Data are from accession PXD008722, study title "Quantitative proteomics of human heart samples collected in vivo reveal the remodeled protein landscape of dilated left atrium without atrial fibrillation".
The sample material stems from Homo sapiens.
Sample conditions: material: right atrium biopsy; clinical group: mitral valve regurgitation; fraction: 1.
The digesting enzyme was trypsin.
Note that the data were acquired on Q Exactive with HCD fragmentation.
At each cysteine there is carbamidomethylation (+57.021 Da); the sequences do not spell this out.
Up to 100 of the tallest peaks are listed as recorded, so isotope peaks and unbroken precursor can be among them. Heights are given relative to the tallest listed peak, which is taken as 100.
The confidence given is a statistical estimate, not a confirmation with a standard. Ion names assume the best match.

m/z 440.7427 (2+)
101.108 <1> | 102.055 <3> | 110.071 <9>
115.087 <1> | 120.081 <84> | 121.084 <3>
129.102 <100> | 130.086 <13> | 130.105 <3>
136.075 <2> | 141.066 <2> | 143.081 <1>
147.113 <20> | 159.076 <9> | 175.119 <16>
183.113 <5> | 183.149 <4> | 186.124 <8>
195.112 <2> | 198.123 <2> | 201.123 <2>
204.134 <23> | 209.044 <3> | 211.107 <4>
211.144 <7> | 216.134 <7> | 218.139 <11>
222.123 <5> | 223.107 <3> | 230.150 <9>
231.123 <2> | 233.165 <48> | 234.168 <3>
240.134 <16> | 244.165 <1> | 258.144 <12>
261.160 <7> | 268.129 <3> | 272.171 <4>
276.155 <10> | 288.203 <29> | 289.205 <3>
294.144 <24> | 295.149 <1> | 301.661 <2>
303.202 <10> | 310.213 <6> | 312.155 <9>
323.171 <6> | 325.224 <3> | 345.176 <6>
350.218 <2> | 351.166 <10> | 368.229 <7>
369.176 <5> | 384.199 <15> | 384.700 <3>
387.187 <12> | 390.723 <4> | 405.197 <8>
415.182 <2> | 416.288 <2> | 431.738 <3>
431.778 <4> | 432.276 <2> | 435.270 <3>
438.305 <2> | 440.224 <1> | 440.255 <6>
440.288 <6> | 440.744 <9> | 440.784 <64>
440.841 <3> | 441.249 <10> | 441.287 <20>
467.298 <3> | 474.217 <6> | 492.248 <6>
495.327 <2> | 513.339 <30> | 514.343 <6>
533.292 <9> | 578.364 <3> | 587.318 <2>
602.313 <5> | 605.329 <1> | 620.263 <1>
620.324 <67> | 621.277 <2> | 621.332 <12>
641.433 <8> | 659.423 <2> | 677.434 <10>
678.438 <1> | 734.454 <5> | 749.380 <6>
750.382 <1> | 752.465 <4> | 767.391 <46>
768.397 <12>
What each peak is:
* 101.108 = imm K
* 102.055 = imm E
* 120.081 = imm F
* 121.084 = imm F isotope
* 129.102 = y1-H2O
* 130.086 = y1-NH3
* 130.105 = y1-H2O isotope
* 147.113 = y1
* 198.123 = internal-SK-H2O
* 216.134 = internal-SK
* 233.165 = a2
* 234.168 = a2 isotope
* 258.144 = y2-H2O
* 261.160 = b2
* 276.155 = y2
* 301.661 = y5-H2O^2+
* 345.176 = internal-SKE
* 384.199 = y6^2+
* 384.700 = y6^2+ isotope
* 387.187 = y3-H2O
* 405.197 = y3
* 431.738 = p-H2O^2+
* 440.744 = p^2+
* 474.217 = internal-SKEE
* 492.248 = internal-FSKE
* 533.292 = y4
* 587.318 = b5-H2O
* 602.313 = y5-H2O
* 605.329 = b5
* 620.324 = y5
* 621.332 = y5 isotope
* 749.380 = y6-H2O
* 750.382 = y6-H2O isotope
* 767.391 = y6
* 768.397 = y6 isotope
Rank 1: LFSKEEK [0.99]
Modifications: none | Monoisotopic mass: 879.4702 Da | Share of listed intensity explained: 54% | Bond coverage: 6 of 6 | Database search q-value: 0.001 | Protein match: Ubiquitin carboxyl-terminal hydrolase 8 (USP8, P40818) | Residues: 970-976 | Protein's organism: Homo sapiens | Neutral mass: 879.471 Da